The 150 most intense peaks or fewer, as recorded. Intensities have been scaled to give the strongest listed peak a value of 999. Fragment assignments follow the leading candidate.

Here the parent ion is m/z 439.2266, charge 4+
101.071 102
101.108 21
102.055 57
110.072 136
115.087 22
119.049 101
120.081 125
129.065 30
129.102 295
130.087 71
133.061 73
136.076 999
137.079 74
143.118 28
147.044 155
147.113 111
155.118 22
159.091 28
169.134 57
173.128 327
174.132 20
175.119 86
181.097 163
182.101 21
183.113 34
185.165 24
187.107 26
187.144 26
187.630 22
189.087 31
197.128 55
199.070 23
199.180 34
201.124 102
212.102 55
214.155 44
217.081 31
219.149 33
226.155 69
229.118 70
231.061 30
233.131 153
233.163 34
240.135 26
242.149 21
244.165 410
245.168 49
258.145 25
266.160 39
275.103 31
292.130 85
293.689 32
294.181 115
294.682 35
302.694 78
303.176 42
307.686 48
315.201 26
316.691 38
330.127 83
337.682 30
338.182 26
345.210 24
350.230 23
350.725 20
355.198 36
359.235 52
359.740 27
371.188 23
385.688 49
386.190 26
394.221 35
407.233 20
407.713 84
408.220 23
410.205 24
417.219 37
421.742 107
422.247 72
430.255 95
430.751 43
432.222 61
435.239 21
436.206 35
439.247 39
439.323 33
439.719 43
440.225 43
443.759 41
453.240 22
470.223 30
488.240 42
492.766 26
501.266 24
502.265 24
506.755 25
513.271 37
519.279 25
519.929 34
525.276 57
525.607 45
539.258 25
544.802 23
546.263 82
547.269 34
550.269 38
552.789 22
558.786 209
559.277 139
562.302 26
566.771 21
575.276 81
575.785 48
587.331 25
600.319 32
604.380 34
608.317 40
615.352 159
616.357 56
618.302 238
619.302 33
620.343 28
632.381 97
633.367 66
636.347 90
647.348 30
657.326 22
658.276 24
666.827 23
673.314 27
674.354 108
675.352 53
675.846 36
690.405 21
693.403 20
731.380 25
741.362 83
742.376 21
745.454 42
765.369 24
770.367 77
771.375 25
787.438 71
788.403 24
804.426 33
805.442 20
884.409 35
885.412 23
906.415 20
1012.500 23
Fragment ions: 147.11: y1 +K; 244.17: y2 +P; 187.11: y3(2+) +E; 559.28: y5 +AS[Formyl]; 673.31: y6 +N; 770.37: y7 +P; 385.69: y7(2+); 884.41: y8 +N; 1012.50: y9 +K; 506.76: y9(2+); 292.13: b2 +YQ; 492.77: b8(2+); 129.10: y1-18; 130.09: y1-17; 226.16: y2-18; 355.20: y3-18; 470.22: y4-18; 566.77: y10-17(2+); 666.83: y12-17(2+); 275.10: b2-17; 338.18: int SIH; 101.07: imm. Q; 101.11: imm. K; 102.06: imm. E; 110.07: imm. H; 136.08: imm. Y; 137.08: imm. Y 13C; 245.17: y2 13C; 386.19: y7(2+) 13C; 771.38: y7 13C; 885.41: y8 13C
Candidates, best first:
1. YQLSIHKNPNAS[Formyl]EPK	fairly confident, 90%
Theoretical neutral mass: 1752.8795 Da
Mass error: -1.3 ppm
Matched intensity: 34%
Bonds covered: 9 of 14
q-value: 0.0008
From protein: Sodium/potassium-transporting ATPase subunit alpha-1 (Atp1a1, Q8VDN2)
Position in protein: 488-502
Taxon: Mus musculus
Observed mass: 1752.877 Da

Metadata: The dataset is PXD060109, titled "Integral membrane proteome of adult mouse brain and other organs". Organism(s): Mus musculus. Label-free quantitative proteomics of integral membrane fractions from brain and other organs of adult wild-type mice, used to compare the abundance of calcium transport systems (PMCA, NCX, SERCA) across tissues. There is one run per tissue. Conditions of this sample: genotype: wild type; material: forebrain; extract: integral membrane fraction (carbonate-extracted); time: adult. The digestion used trypsin.